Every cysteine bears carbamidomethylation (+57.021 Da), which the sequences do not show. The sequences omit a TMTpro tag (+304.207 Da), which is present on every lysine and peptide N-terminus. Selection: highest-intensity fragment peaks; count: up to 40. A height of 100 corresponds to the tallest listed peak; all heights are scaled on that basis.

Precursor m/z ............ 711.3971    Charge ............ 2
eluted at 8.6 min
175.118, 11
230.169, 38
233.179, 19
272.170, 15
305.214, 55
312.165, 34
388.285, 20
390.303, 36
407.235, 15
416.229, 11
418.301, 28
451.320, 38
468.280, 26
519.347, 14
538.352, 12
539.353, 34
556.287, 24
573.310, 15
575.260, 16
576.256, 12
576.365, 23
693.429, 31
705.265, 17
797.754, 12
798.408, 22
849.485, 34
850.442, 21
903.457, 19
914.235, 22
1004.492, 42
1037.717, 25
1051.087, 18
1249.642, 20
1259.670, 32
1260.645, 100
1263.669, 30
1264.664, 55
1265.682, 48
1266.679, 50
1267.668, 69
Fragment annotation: {"305.21": "intact tag", "1004.49": "y9", "390.30": "a1", "312.17": "y3-NH3", "849.49": "b5", "418.30": "b1", "556.29": "y5-NH3", "576.37": "b3", "903.46": "y8", "573.31": "y5", "272.17": "y2", "519.35": "b2", "175.12": "y1"}
Possible peptides: {"ITGLCPFGPR": "secure"}
Theoretical neutral mass: 1420.7821 Da; Precursor error: -1.8 ppm; Backbone bonds with an ion: 6 of 9; Organism: Homo sapiens; Order not shown by the fragments: L4-C5, P6-G8

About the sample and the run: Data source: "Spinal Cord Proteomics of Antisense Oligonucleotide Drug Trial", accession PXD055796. The sample under study is from Homo sapiens. Sample details: run type: fraction series; material: spinal cord tissue; extract: high-pH reversed-phase peptide fraction; fraction: 25. Protease for the digest: trypsin. Fragmentation: HCD; instrument: Orbitrap Astral.